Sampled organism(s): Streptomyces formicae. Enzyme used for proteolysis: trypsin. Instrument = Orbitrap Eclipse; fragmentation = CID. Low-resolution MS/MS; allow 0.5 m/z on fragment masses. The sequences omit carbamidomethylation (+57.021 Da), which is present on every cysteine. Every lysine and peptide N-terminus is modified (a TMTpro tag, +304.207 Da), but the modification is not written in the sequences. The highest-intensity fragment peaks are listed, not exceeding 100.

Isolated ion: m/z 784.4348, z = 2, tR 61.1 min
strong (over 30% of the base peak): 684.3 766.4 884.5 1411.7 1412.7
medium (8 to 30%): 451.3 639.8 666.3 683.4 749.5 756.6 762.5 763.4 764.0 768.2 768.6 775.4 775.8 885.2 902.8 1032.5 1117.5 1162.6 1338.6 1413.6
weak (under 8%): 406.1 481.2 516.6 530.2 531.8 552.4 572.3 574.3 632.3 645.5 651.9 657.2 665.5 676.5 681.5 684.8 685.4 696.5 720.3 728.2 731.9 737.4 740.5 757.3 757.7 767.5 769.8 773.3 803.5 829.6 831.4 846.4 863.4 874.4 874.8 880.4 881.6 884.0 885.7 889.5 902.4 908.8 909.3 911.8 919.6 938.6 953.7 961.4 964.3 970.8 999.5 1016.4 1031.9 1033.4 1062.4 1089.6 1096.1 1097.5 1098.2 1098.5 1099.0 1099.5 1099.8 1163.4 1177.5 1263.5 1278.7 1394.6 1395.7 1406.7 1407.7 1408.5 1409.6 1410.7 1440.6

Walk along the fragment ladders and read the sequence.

The neutral mass is 1566.855 Da for the 2+ precursor at m/z 784.4348.

From the C-terminus, the y series, with water plus one proton (19.018) as its origin:
y1 451.3: +432.3 = K(+304.21)
y2 552.4: +101.1 = T
y4 737.4: +185.0 = a gap that may be A + N, or G + Q (this step gives no order)
y5 884.5: +147.1 = F
y7 1162.6: +278.1 = a gap that may be D + Y, or F + M, or M + M(+15.99) (this step gives no order)
How far from the last y ion to MH+? 405.3 = T with the terminal +304.21

The b series is read from the N-terminus and starts from a proton (1.007):
b(n) 684.3: +683.3 = residues not identified by this step
b(n) 831.4: +147.1 = F
b(n) 902.4: +71.0 = A
b(n) 1016.4: +114.0 = N
b(n) 1117.5: +101.1 = T
How far from the last b ion to MH+ minus water? 432.4 = K(+304.21)

These steps get as far as T<278.1>FANTK, leaving the gaps open.

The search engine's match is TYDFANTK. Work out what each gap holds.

278.1 Da is YD, whose residues add up to 278.090.
Total: 1566.854 Da calculated, 1566.855 Da from the precursor.

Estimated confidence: near certain, 99%
Fragment matches: 451.3 y1, 552.4 y2, 666.3 b3-H2O or y3, 684.3 b3, 737.4 y4, 775.4 precursor-H2O++, 803.5 a4, 831.4 b4, 884.5 y5, 902.4 b5, 1016.4 b6, 1089.6 a7, 1117.5 b7, 1162.6 y7, 1163.4 y7 iso1